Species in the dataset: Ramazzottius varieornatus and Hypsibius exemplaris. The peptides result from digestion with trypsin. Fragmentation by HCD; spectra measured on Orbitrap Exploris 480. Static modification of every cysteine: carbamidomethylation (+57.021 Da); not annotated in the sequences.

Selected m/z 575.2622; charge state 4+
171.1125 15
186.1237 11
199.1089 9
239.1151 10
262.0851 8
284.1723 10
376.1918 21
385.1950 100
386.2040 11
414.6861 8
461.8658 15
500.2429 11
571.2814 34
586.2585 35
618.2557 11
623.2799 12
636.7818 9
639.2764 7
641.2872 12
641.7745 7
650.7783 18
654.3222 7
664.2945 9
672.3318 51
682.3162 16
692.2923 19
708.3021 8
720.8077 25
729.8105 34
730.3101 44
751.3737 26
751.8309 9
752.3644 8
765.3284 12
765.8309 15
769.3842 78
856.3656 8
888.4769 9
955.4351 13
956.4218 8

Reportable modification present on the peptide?
No, there is none to report.

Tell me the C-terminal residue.
K = lysine.

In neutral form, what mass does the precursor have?
2297.020 Da, calculated as (m/z − 1.00728) × 4.

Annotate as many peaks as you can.
171.1125 is internal PT-CO; 186.1237 is internal GK; 199.1089 is internal PT; 239.1151 is internal TH; 284.1723 is y2; 376.1918 is y7-H2O++; 385.1950 is y7++; 500.2429 is y4; 571.2814 is y5; 586.2585 is b11++; 618.2557 is b6; 623.2799 is internal PTADTH; 641.7745 is b12-H2O++; 650.7783 is b12++; 654.3222 is y6-H2O; 672.3318 is y6; 692.2923 is b13-H2O++; 720.8077 is b14-H2O++; 729.8105 is b14++; 730.3101 is b14++ M+1; 751.3737 is y7-H2O; 752.3644 is y7-NH3; 765.3284 is b15++; 765.8309 is b15++ M+1; 769.3842 is y7; 856.3656 is b8; 955.4351 is b9

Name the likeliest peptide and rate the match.
MGKGEDTHVTDETGAPTADTHK (0.99)

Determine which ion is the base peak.
The peak at m/z 385.1950 comes from y7++, that is, the last 7 residues (PTADTHK), charge 2+.

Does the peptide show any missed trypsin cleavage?
1 left uncut: after K3.

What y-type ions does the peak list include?
y2, y4, y5, y6 and y7.